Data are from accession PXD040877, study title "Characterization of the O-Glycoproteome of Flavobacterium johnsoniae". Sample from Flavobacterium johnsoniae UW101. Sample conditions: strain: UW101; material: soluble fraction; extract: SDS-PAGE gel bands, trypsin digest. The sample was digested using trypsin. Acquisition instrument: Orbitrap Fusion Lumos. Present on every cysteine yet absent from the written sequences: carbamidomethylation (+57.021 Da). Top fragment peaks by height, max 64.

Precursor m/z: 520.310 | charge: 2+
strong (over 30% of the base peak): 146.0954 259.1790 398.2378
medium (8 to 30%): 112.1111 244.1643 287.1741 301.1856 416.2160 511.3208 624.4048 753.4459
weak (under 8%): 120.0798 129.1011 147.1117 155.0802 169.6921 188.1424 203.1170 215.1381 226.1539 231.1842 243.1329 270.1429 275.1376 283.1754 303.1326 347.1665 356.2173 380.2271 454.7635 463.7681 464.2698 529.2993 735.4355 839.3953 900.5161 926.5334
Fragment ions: y(1) +K at 147.1117, y(2) +P at 244.1643, y(3) +G at 301.1856, y(4) +P at 398.2378, y(5) +I at 511.3208, y(6) +I at 624.4048, y(7) +E at 753.4459, y(8) +F at 900.5161, b(2) +[Delta:H(2)C(2)]-LF at 287.1741, b(3) +E at 416.2160, b(4) +I at 529.2993, y(1)-H2O at 129.1011, y(2)-H2O at 226.1539, y(3)-H2O at 283.1754, y(4)-H2O at 380.2271, y(7)-H2O at 735.4355, a(1) at 112.1111, a(2) at 259.1790, int PG at 155.0802, int EI-CO at 215.1381, int EI at 243.1329, int EII at 356.2173, Imm-F at 120.0798
Call: [Delta:H(2)C(2)]-LFEIIPGPK (confidence 80%)
Measured neutral mass: 1038.605 Da